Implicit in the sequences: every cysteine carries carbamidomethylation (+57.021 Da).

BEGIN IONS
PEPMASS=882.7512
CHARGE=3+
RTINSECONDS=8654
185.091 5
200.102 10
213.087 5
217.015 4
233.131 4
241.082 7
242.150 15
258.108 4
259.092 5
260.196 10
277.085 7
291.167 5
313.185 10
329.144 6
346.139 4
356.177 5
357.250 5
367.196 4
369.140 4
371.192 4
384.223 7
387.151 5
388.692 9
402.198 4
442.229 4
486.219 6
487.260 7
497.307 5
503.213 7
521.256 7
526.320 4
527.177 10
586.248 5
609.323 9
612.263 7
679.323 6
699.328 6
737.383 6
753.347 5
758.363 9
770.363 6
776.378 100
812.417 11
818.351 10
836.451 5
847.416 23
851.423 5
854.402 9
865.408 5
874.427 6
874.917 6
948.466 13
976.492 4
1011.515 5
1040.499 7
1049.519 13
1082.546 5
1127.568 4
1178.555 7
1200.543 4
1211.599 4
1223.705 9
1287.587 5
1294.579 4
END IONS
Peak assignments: [(291.167, "y3"), (521.256, "y5"), (679.323, "y7"), (776.378, "y8"), (388.692, "y8(2+)"), (847.416, "y9"), (948.466, "y10"), (1049.519, "y11"), (1178.555, "y12"), (242.150, "b2"), (313.185, "b3"), (384.223, "b4"), (497.307, "b5"), (812.417, "b8"), (1011.515, "b10"), (1082.546, "b11"), (402.198, "y4-H2O"), (758.363, "y8-H2O"), (367.196, "b4-NH3"), (200.102, "int QA"), (241.082, "int EE-H2O"), (258.108, "int QE"), (259.092, "int EE"), (329.144, "int EAQ"), (369.140, "int QEE-H2O"), (371.192, "int AALD"), (387.151, "int QEE"), (486.219, "int PGTTE")]
Possible peptides: {"LQAALDAEAQAQEEETTAPGTTEGSK": "99%"}
Calculated mass: 2645.2304 Da | Intensity explained: 60% | Cleavages seen: 15 of 25 | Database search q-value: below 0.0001 | From protein: Heterogeneous nuclear ribonucleoprotein U (hnrnpub, Q5RHQ7) | Taxon: Danio rerio | Neutral mass: 2645.232 Da

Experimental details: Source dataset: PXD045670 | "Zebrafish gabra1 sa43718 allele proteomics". Source species: Danio rerio. Conditions of this sample: material: whole brain homogenate. Protein digestion was performed with trypsin. These spectra were measured on Q Exactive.